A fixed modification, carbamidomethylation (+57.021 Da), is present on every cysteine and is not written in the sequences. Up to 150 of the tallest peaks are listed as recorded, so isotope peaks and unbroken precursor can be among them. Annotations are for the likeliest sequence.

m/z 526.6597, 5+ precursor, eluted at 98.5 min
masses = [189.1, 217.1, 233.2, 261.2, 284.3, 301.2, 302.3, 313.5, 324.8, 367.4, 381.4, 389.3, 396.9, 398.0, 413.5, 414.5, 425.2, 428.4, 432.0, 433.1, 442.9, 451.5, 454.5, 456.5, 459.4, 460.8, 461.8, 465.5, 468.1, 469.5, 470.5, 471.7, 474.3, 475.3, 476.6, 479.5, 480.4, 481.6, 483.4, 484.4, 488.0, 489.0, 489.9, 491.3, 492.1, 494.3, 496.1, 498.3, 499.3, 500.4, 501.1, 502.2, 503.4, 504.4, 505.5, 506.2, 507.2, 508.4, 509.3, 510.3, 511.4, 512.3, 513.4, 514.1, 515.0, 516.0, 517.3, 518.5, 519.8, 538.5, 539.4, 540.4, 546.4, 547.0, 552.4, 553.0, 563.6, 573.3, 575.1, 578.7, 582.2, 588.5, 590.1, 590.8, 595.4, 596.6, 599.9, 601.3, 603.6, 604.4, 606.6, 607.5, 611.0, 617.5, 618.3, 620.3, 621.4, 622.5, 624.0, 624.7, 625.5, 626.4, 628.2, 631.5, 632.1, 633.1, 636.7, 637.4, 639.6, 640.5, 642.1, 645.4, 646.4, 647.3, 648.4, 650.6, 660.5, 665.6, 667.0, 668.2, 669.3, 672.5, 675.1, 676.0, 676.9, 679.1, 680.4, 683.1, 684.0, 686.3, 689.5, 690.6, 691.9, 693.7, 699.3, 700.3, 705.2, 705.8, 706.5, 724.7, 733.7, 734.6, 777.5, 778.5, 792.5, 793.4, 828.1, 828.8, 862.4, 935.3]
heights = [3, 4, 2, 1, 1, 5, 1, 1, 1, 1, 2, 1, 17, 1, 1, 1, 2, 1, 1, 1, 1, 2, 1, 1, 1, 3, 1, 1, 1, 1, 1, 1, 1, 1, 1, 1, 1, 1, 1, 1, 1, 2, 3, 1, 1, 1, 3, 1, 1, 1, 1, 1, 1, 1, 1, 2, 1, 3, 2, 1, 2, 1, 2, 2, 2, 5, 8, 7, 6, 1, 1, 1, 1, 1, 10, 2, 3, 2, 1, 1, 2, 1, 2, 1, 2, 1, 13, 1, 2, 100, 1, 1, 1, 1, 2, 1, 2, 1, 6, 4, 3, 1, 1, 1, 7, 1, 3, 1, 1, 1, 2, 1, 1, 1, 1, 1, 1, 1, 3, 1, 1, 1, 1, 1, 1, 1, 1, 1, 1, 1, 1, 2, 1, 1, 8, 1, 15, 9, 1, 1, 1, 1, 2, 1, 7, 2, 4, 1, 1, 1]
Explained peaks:
mz,ion
705.2,y18+++
552.4,y14+++
517.3,b4
217.1,b2
828.1,y14++
189.1,a2
777.5,y13++
690.6,y11++
425.2,y3
Hits:
  SEYHPFTLTSSPHED(me)YLSVHIR - weak, 50%
  SEYHPFTLTSSPHE(me)DYLSVHIR - very weak, 25%
  SEYHPFTLTSSPHEDYLSVHIR(me) - very weak, 15%
The doubt is over which residue is modified.
Precursor neutral mass: 2628.262 Da

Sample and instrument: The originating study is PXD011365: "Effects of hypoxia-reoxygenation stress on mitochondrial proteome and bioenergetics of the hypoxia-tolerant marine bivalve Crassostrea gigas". Species of origin: Magallana gigas. The sample: material: gill mitochondria; extract: phosphoprotein-enriched mitochondrial proteins. Protein digestion was performed with trypsin. Fragmentation was done with CID. Fragment m/z values are accurate only to about 0.5.